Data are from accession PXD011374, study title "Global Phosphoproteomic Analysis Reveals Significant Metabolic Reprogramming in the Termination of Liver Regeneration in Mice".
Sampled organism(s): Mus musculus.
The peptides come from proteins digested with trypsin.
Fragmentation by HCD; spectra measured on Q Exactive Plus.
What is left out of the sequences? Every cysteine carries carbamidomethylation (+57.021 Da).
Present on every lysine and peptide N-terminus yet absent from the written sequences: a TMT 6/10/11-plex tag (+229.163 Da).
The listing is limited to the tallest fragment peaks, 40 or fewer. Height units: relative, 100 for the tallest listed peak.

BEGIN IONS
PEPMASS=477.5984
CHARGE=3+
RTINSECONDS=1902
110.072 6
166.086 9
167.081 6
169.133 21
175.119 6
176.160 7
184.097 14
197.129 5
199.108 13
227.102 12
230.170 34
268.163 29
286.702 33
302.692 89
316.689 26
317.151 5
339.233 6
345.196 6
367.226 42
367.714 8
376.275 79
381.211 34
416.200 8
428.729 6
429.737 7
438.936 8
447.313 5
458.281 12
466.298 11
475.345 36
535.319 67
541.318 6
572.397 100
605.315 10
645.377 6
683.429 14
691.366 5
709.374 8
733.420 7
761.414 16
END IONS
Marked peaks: 376.275 y1 +K; 475.345 y2 +V; 572.397 y3 +P; 286.702 y3^2; 367.226 b1 +H; 466.298 b2 +V; 317.151 b3^2 +S(+79.97); 683.429 y4-H2O; 535.319 b3-H3PO4; 268.163 b3-H3PO4^2; 316.689 b4-H3PO4^2; 761.414 b5-H3PO4; 381.211 b5-H3PO4^2; 429.737 b6-H3PO4^2; 339.233 a1; 169.133 int PV-CO; 197.129 int PV; 199.108 int PE-CO; 227.102 int PE; 110.072 immonium H; 230.170 cleaved tag
Interpretation: HVS(+79.97)PEPVK [secure, 99%]
Mods: phosphorylation on S3; Molecular formula: C56[13C]8H106N13[15N]2O19P; Monoisotopic mass: 1429.7736 Da; Error: -0.2 ppm; Matched intensity: 73%; Cleavages seen: 6 of 7; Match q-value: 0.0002; Protein: Proliferation marker protein Ki-67 (Mki67, E9PVX6); Protein positions: 2978-2985; Protein's organism: Mus musculus; Observed mass: 1429.773 Da; Residues the ladder does not order: P4-E5